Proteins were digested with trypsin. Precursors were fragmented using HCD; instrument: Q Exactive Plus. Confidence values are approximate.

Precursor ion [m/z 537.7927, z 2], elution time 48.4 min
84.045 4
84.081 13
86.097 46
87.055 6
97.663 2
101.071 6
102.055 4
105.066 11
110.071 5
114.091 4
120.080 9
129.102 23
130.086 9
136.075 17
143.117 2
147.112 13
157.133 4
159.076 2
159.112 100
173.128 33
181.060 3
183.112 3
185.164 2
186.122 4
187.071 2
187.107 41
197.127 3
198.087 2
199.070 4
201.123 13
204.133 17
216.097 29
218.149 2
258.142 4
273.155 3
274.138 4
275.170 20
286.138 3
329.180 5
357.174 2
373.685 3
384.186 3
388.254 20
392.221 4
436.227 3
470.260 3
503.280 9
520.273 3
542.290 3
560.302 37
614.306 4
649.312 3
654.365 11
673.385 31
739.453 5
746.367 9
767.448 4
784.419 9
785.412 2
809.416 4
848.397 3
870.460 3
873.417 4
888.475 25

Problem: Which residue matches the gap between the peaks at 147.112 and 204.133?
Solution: Between the peaks lies a gap of 57.021, matching glycine (G), for which the residue mass is 57.021.

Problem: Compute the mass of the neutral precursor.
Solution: It comes to 1073.571 Da, via (m/z − 1.00728) × 2.

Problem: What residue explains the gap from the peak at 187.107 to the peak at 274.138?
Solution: The interval measures 87.031 and matches serine (S), residue mass 87.032.

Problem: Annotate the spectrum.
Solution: 147.11 -> y1 +K | 204.13 -> y2 +G | 275.17 -> y3 +A | 388.25 -> y4 +L | 503.28 -> y5 +D | 560.30 -> y6 +G | 673.39 -> y7 +L | 888.48 -> y9 +SQ | 187.11 -> b2 +SV | 274.14 -> b3 +S | 129.10 -> y1-H2O | 130.09 -> y1-NH3 | 186.12 -> y2-H2O | 258.14 -> y3-NH3 | 542.29 -> y6-H2O | 784.42 -> y8-NH3 | 392.22 -> y8-H2O^2+ | 870.46 -> y9-H2O | 436.23 -> y9-NH3^2+ | 384.19 -> b4-H2O | 159.11 -> a2 | 198.09 -> SQ-H2O internal | 216.10 -> SQ internal | 286.14 -> LGD internal | 329.18 -> SQL internal | 357.17 -> GDLA internal | 84.05 -> imm. Q-NH3 | 84.08 -> imm. K-NH3 | 86.10 -> imm. L/I | 101.07 -> imm. Q

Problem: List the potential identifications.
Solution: SVSQLGDLAGK (near certain, 99%)

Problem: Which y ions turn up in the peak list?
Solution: y1, y2, y3, y4, y5, y6, y7 and y9.

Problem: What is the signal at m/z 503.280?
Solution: Peak m/z 503.280 -> y5: the last 5 residues (DLAGK), charge 1+.